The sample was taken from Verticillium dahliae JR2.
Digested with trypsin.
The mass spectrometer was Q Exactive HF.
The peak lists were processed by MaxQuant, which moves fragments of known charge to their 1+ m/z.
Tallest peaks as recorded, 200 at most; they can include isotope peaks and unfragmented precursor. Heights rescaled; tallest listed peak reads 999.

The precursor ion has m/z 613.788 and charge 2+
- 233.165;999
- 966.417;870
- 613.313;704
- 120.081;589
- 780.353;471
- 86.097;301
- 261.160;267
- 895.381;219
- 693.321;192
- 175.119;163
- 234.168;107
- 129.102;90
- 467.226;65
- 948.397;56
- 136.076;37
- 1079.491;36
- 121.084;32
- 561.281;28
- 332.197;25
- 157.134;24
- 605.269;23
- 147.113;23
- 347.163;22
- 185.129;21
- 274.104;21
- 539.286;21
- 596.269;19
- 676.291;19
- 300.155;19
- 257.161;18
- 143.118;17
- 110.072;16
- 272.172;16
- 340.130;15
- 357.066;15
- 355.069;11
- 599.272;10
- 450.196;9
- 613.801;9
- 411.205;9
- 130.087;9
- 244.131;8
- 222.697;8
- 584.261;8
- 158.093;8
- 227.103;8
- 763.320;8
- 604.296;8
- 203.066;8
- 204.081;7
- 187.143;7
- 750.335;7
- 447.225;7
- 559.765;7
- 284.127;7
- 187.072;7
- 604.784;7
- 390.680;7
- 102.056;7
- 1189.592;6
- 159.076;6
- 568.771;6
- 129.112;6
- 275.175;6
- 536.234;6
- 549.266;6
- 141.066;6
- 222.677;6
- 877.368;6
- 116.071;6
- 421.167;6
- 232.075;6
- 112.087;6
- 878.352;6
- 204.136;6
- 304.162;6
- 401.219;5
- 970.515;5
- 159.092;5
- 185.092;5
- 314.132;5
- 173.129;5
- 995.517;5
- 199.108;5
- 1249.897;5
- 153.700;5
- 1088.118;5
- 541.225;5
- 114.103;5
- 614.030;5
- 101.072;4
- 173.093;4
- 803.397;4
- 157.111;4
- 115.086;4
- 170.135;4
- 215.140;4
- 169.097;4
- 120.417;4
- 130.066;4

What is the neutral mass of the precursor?
With 1.00728 as the proton mass, (m/z − 1.00728) × 2 = 1225.561 Da.

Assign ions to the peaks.
175.119 is y1, 304.162 is y2, 467.226 is y3, 596.269 is y4, 693.321 is y5, 347.163 is y5++, 780.353 is y6, 390.680 is y6++, 895.381 is y7, 966.417 is y8, 261.160 is b2, 332.197 is b3, 447.225 is b4, 158.093 is y1-NH3, 450.196 is y3-NH3, 676.291 is y5-NH3, 763.320 is y6-NH3, 877.368 is y7-H2O, 878.352 is y7-NH3, 233.165 is a2, 604.784 is precursor-H2O++, 157.134 is int. IA-CO, 159.076 is int. AD-CO, 185.092 is int. SP, 185.129 is int. IA, 187.072 is int. AD, 199.108 is int. PE-CO, 203.066 is int. DS, 227.103 is int. PE, 274.104 is int. ADS, 300.155 is int. IAD, 86.097 is imm L/I, 102.056 is imm E, 112.087 is imm R-NH3, 120.081 is imm F, 129.112 is imm R, 136.076 is imm Y, 121.084 is imm F iso1, 234.168 is a2 iso1

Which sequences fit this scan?
1) FIADSPEYER	firm, 99%

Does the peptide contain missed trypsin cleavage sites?
No, none.

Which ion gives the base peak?
The peak at m/z 233.165 is a2: the first 2 residues (FI), charge 1+, minus CO.